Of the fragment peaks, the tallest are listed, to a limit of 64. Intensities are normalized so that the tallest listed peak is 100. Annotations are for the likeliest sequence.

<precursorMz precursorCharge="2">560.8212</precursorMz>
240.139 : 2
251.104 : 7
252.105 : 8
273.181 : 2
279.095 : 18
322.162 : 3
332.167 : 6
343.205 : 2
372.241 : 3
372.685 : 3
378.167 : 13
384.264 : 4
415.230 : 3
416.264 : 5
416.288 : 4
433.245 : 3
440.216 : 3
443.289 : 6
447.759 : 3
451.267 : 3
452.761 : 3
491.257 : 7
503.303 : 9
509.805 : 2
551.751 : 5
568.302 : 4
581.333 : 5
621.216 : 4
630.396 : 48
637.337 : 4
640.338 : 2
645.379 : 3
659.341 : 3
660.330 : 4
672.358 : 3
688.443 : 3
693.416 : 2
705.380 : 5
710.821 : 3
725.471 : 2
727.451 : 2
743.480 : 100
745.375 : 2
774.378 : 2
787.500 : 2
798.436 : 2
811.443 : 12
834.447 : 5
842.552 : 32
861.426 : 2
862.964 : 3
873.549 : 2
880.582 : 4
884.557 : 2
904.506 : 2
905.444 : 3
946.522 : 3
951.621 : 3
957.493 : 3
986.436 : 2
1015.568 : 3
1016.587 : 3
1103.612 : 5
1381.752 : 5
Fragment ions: y3 at 416.264; y4 at 630.396; y5 at 743.480; y5++ at 372.241; y6 at 842.552; y7++ at 503.303; b2 at 279.095; b3 at 378.167; b4 at 491.257; b5 at 705.380; b7 at 946.522; a2 at 251.104
Possible sequences:
1) DYVLK[hydroxyisobutyryl]QIR, 0.90
Mods: hydroxyisobutyrylation on K5 | Theoretical neutral mass: 1119.6288 Da | Bonds covered: 6 of 7 | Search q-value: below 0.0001 | Source protein: Acetyl-CoA carboxylase 1 (Acaca, Q5SWU9) | Position in protein: 2297-2304 | Taxon: Mus musculus | Observed mass: 1119.628 Da | Stretches of unproven order: Q6-I7

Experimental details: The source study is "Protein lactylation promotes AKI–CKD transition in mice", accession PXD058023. Taxonomy: Mus musculus. Experimental condition: material: kidney. The proteins had been digested by trypsin. Analysis was carried out on timsTOF Pro. Processing: isotope clusters collapsed and converted to charge 1; other peaks left as measured.